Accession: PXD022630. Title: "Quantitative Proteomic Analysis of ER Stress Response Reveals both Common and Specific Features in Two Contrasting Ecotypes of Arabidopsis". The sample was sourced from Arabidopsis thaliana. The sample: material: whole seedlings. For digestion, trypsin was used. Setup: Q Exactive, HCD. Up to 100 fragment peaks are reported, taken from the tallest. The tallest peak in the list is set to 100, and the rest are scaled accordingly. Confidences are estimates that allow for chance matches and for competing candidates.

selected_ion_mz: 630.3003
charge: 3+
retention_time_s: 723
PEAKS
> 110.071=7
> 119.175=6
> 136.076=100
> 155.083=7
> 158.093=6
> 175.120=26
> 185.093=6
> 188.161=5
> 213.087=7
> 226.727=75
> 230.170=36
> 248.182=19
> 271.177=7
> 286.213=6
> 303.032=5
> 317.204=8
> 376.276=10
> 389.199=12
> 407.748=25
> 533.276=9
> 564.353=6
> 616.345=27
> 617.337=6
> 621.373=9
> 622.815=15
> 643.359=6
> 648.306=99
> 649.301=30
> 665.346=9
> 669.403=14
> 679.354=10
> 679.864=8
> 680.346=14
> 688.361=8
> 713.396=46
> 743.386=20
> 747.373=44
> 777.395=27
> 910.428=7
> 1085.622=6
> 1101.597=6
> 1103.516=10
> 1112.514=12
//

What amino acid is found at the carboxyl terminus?
Arginine [R].

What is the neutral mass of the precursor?
The calculation (m/z − 1.00728) × 3 returns 1887.879 Da.

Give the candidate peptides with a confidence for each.
(+229.16)-SSEDVYSDPGSTM(+15.99)LR
Assignment confidence: fairly high
Runners-up: none in contention

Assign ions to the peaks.
136.08 imm. Y; 155.08 int PG; 158.09 y1-NH3; 175.12 y1; 185.09 int DP-CO; 213.09 int DP; 230.17 whole tag; 271.18 y2-NH3; 317.20 b1; 389.20 y7++; 533.28 b3; 616.35 y6-CH4SO; 648.31 b4; 649.30 b4 isotope; 680.35 y6; 713.40 y7-CH4SO; 747.37 b5; 777.40 y7; 910.43 b6; 1112.51 b8

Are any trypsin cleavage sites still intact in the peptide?
No, none.

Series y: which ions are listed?
y1, y6 and y7.